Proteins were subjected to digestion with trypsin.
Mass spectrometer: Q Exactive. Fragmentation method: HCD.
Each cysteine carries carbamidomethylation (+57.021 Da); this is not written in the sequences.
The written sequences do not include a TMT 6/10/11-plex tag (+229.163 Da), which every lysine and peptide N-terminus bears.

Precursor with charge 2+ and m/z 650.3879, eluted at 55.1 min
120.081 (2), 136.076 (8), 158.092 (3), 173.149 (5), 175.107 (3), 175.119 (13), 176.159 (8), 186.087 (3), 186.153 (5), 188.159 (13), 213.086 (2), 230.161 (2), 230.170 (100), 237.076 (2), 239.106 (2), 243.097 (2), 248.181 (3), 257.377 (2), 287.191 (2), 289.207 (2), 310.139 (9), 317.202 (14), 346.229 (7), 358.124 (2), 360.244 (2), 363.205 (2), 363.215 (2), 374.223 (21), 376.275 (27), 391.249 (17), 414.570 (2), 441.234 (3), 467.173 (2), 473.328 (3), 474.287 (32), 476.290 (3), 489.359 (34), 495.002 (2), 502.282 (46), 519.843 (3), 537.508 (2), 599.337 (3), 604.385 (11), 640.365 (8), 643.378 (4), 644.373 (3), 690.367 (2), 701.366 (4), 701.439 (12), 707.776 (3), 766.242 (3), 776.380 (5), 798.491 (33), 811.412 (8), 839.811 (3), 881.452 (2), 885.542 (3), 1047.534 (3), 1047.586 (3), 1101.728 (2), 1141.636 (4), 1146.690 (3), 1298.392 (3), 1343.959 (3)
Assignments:
230.170: whole tag
502.282: b3
489.359: y2
798.491: y5
474.287: a3
376.275: y1
374.223: b2
317.202: b1
701.439: y4
604.385: y3
310.139: int(PPD)
811.412: b6
346.229: a2
158.092: int(GQ-CO)
186.087: int(GQ)
599.337: b4
289.207: a1
213.086: int(PD)
Proposed sequence: SGQPPDLK
Match confidence: confident
Lower-ranked matches: n/a
PTMs: only the fixed ones
Elemental formula: C52[13C]8H100N12[15N]2O17
Theoretical neutral mass: 1298.7600 Da
Explained intensity: 67%
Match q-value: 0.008
Stretches of unproven order: none